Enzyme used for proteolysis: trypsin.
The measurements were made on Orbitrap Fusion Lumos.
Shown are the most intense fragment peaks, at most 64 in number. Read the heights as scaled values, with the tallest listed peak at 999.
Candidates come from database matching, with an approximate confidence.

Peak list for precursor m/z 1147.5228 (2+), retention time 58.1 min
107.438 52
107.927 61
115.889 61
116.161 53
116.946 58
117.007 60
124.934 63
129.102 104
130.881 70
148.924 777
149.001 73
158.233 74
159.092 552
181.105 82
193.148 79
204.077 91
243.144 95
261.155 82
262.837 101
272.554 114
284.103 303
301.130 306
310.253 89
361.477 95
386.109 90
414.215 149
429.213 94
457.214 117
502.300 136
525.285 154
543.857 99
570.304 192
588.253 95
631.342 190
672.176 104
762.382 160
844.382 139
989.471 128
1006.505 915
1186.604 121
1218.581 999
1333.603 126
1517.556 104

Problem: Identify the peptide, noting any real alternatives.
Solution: GVWNLEDFDPDPFMEQLNK (prob. 99%)

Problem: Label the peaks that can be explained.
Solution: a2 = 129.102 | imm(W) = 159.092 | y2-H2O = 243.144 | y2 = 261.155 | int(WN) = 301.130 | int(WNL) = 414.215 | b4 = 457.214 | y4 = 502.300 | b5 = 570.304 | int(PDPFM) = 588.253 | y5 = 631.342 | y6 = 762.382 | y8-NH3 = 989.471 | y8 = 1006.505 | y10 = 1218.581 | y11 = 1333.603

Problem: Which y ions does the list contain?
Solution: y2, y4, y5, y6, y8, y10 and y11.